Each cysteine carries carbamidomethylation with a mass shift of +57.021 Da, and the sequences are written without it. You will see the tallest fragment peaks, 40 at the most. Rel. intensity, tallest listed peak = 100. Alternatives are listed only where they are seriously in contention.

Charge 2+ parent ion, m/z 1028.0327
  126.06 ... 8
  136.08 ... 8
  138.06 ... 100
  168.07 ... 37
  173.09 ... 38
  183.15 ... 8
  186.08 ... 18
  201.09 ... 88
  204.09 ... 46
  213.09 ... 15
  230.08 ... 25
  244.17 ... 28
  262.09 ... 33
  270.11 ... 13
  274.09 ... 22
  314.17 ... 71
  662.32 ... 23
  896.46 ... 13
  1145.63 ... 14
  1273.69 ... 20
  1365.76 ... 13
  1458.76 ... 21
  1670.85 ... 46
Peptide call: AELAPDGQGATLRIPITCTA, 0.90
Mods: only the fixed ones; Calculated monoisotopic mass: 2054.0466 Da; Share of listed intensity explained: 54%; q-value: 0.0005; Stretches of unproven order: A1-E2, P5-D6, G7-Q8, G9-A10, T11-I14, P15-A20
Fragment ions:
  126.06 ... 8 ?
  136.08 ... 8 ?
  138.06 ... 100 ?
  168.07 ... 37 ?
  173.09 ... 38 a2
  183.15 ... 8 ?
  186.08 ... 18 ?
  201.09 ... 88 b2
  204.09 ... 46 ?
  213.09 ... 15 internal PD
  230.08 ... 25 ?
  244.17 ... 28 ?
  262.09 ... 33 internal TC
  270.11 ... 13 internal PDG
  274.09 ... 22 ?
  314.17 ... 71 b3
  662.32 ... 23 y6
  896.46 ... 13 ?
  1145.63 ... 14 y10
  1273.69 ... 20 y12
  1365.76 ... 13 ?
  1458.76 ... 21 y14
  1670.85 ... 46 y16

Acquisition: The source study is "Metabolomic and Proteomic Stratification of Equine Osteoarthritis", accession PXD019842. The biological source of the sample is Equus caballus. Recorded for this sample: material: synovial fluid; extract: ProteoMiner depleted. The proteins had been digested by trypsin. MS used: Q Exactive.